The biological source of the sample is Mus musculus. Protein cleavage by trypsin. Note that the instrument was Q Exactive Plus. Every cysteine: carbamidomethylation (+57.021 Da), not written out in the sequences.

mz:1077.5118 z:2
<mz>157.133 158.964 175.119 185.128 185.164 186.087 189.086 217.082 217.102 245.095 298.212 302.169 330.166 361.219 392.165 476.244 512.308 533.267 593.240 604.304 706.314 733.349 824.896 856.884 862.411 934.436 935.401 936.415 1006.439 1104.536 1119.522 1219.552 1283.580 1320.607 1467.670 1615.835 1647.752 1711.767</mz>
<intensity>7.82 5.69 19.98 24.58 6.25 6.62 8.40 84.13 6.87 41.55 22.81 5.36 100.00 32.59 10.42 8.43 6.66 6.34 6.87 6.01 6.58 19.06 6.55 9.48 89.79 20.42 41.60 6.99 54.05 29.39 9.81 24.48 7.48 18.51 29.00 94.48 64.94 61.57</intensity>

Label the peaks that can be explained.
175.119 y1; 361.219 y3; 476.244 y4; 604.304 y5; 733.349 y6; 935.401 y8; 1006.439 y9; 1119.522 y10; 1320.607 y12; 1467.670 y13; 1711.767 y15; 217.082 b2; 330.166 b3; 1647.752 y15-CH4SO; 189.086 a2; 302.169 a3; 157.133 internal-LA-CO; 185.128 internal-LA; 217.102 internal-PM[Oxidation]-CO; 245.095 internal-PM[Oxidation]; 392.165 internal-PM[Oxidation]F; 593.240 internal-PM[Oxidation]FSN

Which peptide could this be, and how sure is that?
SEIIPM[Oxidation]FSNLASDEQDSVR
Estimated probability: 90%

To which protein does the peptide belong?
Serine/threonine-protein phosphatase 2A 65 kDa regulatory subunit A alpha isoform (Ppp2r1a, Q76MZ3), residues 203 to 221.